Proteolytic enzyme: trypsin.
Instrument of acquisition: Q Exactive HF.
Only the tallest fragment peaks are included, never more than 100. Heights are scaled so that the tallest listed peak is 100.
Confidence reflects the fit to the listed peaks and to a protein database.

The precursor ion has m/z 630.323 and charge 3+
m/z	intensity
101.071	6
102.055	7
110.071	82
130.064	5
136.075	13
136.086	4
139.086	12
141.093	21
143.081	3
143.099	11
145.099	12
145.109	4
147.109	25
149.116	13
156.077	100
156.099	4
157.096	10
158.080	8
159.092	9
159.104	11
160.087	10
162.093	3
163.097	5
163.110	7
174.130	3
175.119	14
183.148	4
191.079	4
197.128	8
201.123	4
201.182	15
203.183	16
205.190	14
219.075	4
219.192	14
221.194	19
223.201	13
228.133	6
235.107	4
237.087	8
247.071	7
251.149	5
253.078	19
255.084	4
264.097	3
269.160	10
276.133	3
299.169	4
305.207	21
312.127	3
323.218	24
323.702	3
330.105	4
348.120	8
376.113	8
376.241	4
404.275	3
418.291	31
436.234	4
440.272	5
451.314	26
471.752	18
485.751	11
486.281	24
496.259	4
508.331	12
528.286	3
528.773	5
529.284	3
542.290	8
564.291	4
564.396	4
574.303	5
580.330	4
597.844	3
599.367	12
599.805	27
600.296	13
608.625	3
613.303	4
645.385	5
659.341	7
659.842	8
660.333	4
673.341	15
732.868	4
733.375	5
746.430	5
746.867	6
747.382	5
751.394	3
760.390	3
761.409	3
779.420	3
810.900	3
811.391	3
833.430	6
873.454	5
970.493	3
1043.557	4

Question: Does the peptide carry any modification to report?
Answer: Yes. Mods: an iTRAQ 8-plex tag on the N-terminus.

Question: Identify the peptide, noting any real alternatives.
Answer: [iTRAQ8plex]-AAGGSNAHLDFFQIH (near certain, 99%)

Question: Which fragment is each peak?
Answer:
101.071,immonium Q
110.071,immonium H
156.077,y1
251.149,y2-H2O
269.160,y2
376.241,b1
485.751,b8++
528.773,y8++
542.290,b9++
564.291,y9++
599.805,b10++
673.341,b11++
746.867,b12++
810.900,b13++
833.430,b7
970.493,b8

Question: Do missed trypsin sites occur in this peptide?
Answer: No, none.